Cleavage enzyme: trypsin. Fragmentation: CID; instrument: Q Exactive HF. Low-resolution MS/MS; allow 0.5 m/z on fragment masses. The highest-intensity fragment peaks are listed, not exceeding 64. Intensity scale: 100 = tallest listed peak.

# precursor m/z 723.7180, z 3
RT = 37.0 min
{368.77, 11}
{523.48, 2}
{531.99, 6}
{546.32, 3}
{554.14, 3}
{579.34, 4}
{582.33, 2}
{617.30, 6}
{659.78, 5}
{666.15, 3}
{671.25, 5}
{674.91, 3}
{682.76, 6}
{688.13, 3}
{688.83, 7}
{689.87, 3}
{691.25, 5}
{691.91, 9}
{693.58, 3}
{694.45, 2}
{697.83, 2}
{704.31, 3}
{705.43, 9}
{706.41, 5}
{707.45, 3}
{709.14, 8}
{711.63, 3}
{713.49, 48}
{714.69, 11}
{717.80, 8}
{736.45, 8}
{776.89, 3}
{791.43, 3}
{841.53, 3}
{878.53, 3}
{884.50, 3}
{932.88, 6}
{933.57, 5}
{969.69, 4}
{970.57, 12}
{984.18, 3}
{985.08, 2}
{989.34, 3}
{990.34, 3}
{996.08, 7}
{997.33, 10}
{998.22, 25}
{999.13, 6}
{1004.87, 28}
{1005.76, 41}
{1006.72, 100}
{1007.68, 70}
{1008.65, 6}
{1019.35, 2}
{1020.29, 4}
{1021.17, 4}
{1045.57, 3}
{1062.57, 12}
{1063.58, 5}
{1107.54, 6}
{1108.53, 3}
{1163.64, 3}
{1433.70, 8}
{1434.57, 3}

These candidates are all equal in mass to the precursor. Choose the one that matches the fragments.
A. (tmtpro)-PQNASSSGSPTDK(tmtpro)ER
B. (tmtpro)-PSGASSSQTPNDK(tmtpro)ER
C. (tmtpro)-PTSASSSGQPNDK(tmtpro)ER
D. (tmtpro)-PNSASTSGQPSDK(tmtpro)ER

B.

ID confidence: very high, 99%
Assignments: 998.22: b14++; 1062.57: y6; 368.77: y3++; 1433.70: b12; 736.45: y3; 1107.54: b9; 617.30: b4; 933.57: b13++; 1063.58: y6 13C; 659.78: b11++; 704.31: b5; 791.43: b6; 1045.57: y6-NH3; 884.50: y14++; 1434.57: b12 13C; 1163.64: y7; 878.53: b7; 546.32: b3; 776.89: y11++; 1108.53: b9 13C; 582.33: y7++